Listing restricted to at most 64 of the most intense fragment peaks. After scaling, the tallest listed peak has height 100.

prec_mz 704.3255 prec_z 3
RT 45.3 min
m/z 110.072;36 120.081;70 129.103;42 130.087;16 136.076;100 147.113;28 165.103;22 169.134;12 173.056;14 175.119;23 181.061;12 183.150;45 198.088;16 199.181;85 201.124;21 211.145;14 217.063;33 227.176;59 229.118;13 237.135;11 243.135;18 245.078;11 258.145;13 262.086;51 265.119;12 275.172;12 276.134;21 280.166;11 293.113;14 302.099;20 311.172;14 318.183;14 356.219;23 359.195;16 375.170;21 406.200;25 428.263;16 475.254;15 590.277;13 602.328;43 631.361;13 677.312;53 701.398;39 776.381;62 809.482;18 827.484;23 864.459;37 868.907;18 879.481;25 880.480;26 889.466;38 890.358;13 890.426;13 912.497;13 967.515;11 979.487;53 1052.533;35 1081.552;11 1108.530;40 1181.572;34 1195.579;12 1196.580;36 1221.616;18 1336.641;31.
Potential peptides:
1. M[+15.9949]NLGDEVDLEDYVSRPDK (confident)
Calculated monoisotopic mass: 2109.9525 Da
Mass error: +1.0 ppm
Backbone bonds with an ion: 11 of 17
Neutral mass: 2109.955 Da
Residues the ladder does not order: M1-N2, G4-V7, S14-R15, P16-D17
Assignments: 129.103 y1-H2O | 130.087 y1-NH3 | 136.076 immonium Y | 147.113 y1 | 198.088 b2-CH4SO | 262.086 b2 | 302.099 int(GDE) | 311.172 b3-CH4SO | 359.195 y3 | 375.170 b3 | 602.328 y5 | 701.398 y6 | 864.459 y7 | 868.907 y15²⁺ | 890.358 b8 | 979.487 y8 | 1108.530 y9 | 1221.616 y10 | 1336.641 y11

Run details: Protein cleavage by trypsin. The spectra were recorded with HCD fragmentation.